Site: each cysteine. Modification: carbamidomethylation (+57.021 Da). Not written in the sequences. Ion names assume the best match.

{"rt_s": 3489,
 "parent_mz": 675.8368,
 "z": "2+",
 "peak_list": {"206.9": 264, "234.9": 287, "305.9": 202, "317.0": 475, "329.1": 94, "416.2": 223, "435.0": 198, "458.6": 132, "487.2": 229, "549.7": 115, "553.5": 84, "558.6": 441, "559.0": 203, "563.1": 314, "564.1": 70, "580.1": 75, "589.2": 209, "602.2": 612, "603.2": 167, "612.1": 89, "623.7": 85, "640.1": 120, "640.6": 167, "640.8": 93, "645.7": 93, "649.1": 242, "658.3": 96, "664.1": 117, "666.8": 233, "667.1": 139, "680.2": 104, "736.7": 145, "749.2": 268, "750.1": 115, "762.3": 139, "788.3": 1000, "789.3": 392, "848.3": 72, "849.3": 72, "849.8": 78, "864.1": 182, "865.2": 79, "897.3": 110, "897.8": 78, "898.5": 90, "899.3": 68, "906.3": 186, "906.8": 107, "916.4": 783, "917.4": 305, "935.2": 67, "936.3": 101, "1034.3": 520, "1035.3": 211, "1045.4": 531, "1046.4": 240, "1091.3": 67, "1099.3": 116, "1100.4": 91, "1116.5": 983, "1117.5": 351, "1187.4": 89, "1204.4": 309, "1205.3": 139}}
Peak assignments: y7+ at 788.3; y10+ at 1116.5; y8+ at 916.4; y6+ at 602.2; y9+ at 1045.4; b9+ at 1034.3; y3+ at 317.0; y10++ at 558.6; y7+ isotope at 789.3; y10+ isotope at 1117.5; b5+ at 563.1; b11+ at 1204.4; y8+ isotope at 917.4; b2+ at 234.9; b6+ at 749.2; a2+ at 206.9; y9+ isotope at 1046.4; parent-H2O++ at 666.8; y5+ at 487.2; y4+ at 416.2; b9+ isotope at 1035.3; b3+ at 305.9; b4+ at 435.0; b7+ at 864.1; y6+ isotope at 603.2; b11+ isotope at 1205.3; y8++ at 458.6; y11++ at 640.1; b6+ isotope at 750.1; b11-NH3+ at 1187.4; b7+ isotope at 865.2; b5+ isotope at 564.1; b10+ at 1091.3; b8+ at 935.2
Top hit: AYAEQWDAVGLK
Confidence in the match: 0.99
Modifications: none; Precursor error: -1.9 ppm; Bond coverage: 11 of 11; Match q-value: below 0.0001; Observed mass: 1349.659 Da

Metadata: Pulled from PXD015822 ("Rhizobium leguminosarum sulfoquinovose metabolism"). Taxonomy: Rhizobium cf. leguminosarum. Digested with trypsin. MS/MS on LTQ Orbitrap Elite, fragmentation by CID. Expect fragment mass errors of up to 0.5 m/z.